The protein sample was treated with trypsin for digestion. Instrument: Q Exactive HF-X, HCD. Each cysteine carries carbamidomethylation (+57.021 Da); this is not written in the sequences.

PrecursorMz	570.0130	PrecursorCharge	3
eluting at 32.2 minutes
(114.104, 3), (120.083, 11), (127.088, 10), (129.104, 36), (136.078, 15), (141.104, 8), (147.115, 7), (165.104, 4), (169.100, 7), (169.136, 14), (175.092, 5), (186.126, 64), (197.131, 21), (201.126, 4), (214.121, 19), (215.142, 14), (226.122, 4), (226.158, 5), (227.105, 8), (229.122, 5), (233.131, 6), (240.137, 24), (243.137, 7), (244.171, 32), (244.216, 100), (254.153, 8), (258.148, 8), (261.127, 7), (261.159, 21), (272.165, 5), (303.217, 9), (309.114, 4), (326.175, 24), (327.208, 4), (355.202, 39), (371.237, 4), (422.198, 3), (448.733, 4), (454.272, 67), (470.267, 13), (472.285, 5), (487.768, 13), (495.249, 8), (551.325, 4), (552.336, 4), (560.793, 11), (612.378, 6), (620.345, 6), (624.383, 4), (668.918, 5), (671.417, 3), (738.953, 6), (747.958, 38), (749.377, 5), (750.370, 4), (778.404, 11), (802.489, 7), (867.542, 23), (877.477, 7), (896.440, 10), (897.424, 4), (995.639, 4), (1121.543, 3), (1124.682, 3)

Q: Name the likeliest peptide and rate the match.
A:
  NVGTIVEKPVTPTKPK (99%)

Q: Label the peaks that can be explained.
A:
m/z 129.10: y1-H2O
m/z 147.12: y1
m/z 186.13: a2
m/z 214.12: b2
m/z 226.16: y2-H2O
m/z 240.14: int VGT-H2O
m/z 244.17: y2
m/z 254.15: int GTI-H2O
m/z 258.15: int VGT
m/z 272.17: int GTI
m/z 327.21: y6-H2O++
m/z 355.20: int EKP
m/z 454.27: int VEKP
m/z 612.38: y11++
m/z 624.38: int PVTPTK
m/z 668.92: y12++
m/z 671.42: y6
m/z 738.95: y14-H2O++
m/z 747.96: y14++
m/z 867.54: y8
m/z 995.64: y9
m/z 1124.68: y10

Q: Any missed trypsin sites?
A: The peptide contains none.

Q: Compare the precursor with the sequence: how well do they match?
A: Expected m/z 570.0050; deviation +14.1 ppm.

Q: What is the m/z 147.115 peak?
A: For m/z 147.115, the assignment is y1: the last residue (K), charge 1+.